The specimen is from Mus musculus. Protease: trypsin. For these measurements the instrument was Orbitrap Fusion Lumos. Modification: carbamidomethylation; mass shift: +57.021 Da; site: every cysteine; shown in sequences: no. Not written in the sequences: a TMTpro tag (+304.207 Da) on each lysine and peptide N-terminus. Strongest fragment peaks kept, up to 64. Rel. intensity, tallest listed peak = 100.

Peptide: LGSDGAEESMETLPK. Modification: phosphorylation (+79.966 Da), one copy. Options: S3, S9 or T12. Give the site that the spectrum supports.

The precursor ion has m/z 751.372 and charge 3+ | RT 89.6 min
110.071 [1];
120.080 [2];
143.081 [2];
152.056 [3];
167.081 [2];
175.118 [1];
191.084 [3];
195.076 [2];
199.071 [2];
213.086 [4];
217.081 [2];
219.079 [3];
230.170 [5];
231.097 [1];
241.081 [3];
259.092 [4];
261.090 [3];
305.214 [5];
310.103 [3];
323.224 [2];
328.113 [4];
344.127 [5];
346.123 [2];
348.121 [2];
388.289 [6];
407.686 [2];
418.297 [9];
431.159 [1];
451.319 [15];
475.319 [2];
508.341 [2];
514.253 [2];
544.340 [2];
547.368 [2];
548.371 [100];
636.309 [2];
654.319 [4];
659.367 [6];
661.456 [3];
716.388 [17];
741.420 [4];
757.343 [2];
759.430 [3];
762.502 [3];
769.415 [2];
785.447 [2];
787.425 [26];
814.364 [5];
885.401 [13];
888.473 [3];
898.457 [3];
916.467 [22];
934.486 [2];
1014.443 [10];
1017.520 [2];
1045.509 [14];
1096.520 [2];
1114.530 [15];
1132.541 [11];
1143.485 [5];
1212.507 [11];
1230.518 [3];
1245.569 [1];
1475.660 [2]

Take b6 at 885.401, b7 at 1014.443 and b8 at 1143.485: this evidence fits S3 and not S9. b6 at 885.401, b7 at 1014.443 and b8 at 1143.485 can be explained by S3 but not by T12. LGS(+79.97)DGAEESMETLPK, modified at S3.

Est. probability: 99%
Annotated peaks: {"y1": 451.32, "y2": 548.37, "y3": 661.46, "y4": 762.50, "b1": 418.30, "b2": 475.32, "b4": 757.34, "b5": 814.36, "b6": 885.40, "b7": 1014.44, "b8": 1143.49, "b9": 1230.52, "b3-H3PO4": 544.34, "b4-H3PO4": 659.37, "b5-H3PO4": 716.39, "b6-H3PO4": 787.43, "b7-H3PO4": 916.47, "b8-H3PO4": 1045.51, "b9-H3PO4": 1132.54, "b9-H2O": 1212.51, "internal SM-CO": 191.08, "internal ES-H2O": 199.07, "internal ET-H2O": 213.09, "internal ES": 217.08, "internal SM": 219.08, "internal ET": 231.10, "internal EE-H2O": 241.08, "internal EE": 259.09, "internal ME": 261.09, "internal EES-H2O": 328.11, "internal EES": 346.12, "internal ESM": 348.12, "intact tag": 305.21}